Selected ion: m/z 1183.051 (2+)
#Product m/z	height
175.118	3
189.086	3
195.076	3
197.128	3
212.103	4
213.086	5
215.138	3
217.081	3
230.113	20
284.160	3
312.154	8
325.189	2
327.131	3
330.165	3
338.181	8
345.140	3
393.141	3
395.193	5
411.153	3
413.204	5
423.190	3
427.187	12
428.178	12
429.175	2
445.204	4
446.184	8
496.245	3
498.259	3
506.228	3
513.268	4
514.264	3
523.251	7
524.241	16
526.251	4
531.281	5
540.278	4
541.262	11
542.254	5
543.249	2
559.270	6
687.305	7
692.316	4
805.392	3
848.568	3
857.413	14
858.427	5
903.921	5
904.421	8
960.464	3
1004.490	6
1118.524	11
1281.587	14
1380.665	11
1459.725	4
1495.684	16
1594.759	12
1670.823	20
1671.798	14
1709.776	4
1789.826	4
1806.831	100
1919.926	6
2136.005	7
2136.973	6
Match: TQN(deam)TIPDVDVYNFGLYGEYR [almost certain, 99%]
Calculated monoisotopic mass: 2364.0910 Da
Explained intensity: 71%
Backbone bonds with an ion: 16 of 19
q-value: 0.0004
Source protein: Outer membrane protein c (oprC, O66812)
Organism: Aquifex aeolicus
Residues whose order the peaks leave open: T1-Q2, G14-L15, G17-E18
Annotated peaks: y(1) = 175.12; int(N(deam)T-CO) = 189.09; int(TI-H2O) = 197.13; b(2)-H2O = 212.10; b(2)-NH3 = 213.09; int(TI) = 215.14; int(N(deam)T) = 217.08; b(2) = 230.11; int(PDV) = 312.15; b(3)-H2O = 327.13; int(N(deam)TI) = 330.17; y(2) = 338.18; b(3) = 345.14; b(4)-H2O = 428.18; b(4) = 446.18; y(4) = 524.24; int(PDVDV) = 526.25; b(5)-H2O = 541.26; b(5) = 559.27; y(5) = 687.31; y(7) = 857.41; y(15)²⁺ = 903.92; y(15)²⁺ 13C = 904.42; y(16)²⁺ = 960.46; y(8) = 1004.49; y(9) = 1118.52; y(10) = 1281.59; y(11) = 1380.67; y(12) = 1495.68; y(13) = 1594.76; y(14) = 1709.78; y(15) = 1806.83; y(16) = 1919.93; y(18) = 2136.01

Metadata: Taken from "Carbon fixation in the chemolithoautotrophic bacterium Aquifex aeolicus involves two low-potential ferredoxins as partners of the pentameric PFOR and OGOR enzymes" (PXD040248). The sample under study is from Aquifex aeolicus. Conditions of this sample: strain: VF5; material: cells; medium: SME mineral medium with thiosulfate under H2/CO2; time: late exponential phase; extract: total protein extract (5% SDS), S-Trap digestion. The protein sample was treated with trypsin for digestion. Instrument: Q Exactive; fragmentation: HCD.